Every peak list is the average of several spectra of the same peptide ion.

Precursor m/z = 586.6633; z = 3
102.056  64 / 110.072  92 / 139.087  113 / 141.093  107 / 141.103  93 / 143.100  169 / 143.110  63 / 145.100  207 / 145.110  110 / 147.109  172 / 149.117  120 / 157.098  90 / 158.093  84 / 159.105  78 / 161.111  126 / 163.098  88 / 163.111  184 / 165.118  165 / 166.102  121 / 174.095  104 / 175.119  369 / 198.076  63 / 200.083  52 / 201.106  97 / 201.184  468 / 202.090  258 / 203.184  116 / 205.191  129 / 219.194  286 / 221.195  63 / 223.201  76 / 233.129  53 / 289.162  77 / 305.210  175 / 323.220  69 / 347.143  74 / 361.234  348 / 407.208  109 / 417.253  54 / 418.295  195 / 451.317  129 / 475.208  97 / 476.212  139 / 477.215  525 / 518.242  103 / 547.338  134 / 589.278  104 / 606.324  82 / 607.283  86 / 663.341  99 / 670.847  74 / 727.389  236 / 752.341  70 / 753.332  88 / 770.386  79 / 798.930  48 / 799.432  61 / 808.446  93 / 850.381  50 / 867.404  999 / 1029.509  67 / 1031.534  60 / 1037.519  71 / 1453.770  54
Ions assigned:
ion	m/z
immonium E	102.056
tag ion	305.210
y3^2	361.234
b1	418.295
y1	451.317
b2	547.338
y7^2	606.324
y8^2	670.847
b4	808.446
b6	1037.519
Peptide call: [iTRAQ8plex]-LEFNNDNRK[iTRAQ8plex] (fairly confident, 90%)
PTMs: an iTRAQ 8-plex tag on the N-terminus and an iTRAQ 8-plex tag on K9
Formula: C62[13C]14H124N22[15N]2O23
Theoretical neutral mass: 1756.9682 Da
Share of listed intensity explained: 15%
Bond coverage: 5 of 8
From protein: Pyruvate kinase I (pykF, P0AD61)
Residues: 343-351

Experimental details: Sampled organism(s): Escherichia coli. Note that fragmentation was by HCD.